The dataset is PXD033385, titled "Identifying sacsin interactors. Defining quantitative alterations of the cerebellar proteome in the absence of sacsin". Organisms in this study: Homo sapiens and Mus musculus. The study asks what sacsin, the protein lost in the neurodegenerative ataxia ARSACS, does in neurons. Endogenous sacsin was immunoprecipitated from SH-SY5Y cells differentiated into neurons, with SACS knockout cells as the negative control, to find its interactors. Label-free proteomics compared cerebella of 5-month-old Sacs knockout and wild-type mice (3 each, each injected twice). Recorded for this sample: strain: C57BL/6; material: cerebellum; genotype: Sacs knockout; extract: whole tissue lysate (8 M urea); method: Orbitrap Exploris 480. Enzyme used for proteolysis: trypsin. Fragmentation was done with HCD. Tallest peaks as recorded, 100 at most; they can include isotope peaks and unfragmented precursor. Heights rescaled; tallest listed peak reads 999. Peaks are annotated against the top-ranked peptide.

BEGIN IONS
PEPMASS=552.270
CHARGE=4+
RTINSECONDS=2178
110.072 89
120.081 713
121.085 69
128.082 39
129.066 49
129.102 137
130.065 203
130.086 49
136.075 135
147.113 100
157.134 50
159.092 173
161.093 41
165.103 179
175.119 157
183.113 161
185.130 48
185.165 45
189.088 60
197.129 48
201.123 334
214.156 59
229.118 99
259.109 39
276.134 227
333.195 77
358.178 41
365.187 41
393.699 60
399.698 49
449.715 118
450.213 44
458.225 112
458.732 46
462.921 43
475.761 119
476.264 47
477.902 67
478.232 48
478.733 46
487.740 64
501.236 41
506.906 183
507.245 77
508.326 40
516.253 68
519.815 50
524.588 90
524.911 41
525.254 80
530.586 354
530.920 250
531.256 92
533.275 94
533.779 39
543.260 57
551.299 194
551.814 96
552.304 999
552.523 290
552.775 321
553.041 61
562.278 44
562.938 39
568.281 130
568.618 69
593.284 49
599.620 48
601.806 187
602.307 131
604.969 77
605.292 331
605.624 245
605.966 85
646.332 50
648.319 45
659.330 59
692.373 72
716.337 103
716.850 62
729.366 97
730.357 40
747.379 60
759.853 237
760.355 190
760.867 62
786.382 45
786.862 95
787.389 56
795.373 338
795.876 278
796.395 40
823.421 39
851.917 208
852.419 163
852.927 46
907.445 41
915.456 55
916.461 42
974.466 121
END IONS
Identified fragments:
175.119	y1
475.761	y8 2+
533.275	y9 2+
601.806	y10 2+
716.337	y12 2+
759.853	y13 2+
506.906	y13 3+
795.373	y14 2+
530.586	y14 3+
851.917	y15 2+
568.281	y15 3+
229.118	b2
593.284	y10-NH3 2+
786.862	y14-NH3 2+
358.178	b3-H2O
201.123	a2
157.134	int IA-CO
185.130	int IA
276.134	int FQ
110.072	Imm-H
120.081	Imm-F
136.075	Imm-Y
121.085	Imm-F M+1
476.264	y8 2+ M+1
507.245	y13 3+ M+1
530.920	y14 3+ M+1
531.256	y14 3+ M+2
533.779	y9 2+ M+1
568.618	y15 3+ M+1
602.307	y10 2+ M+1
760.355	y13 2+ M+1
795.876	y14 2+ M+1
852.419	y15 2+ M+1
852.927	y15 2+ M+2
Candidate: EVFQIASNDHDAAINRYSR
Assignment confidence: 99%
Mods: none | Molecular formula: C94H144N30O32 | Monoisotopic mass: 2205.0563 Da | Matched intensity: 46% | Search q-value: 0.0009 | Residues the ladder does not order: E1-V2, F3-Q4, N8-D9, A12-S18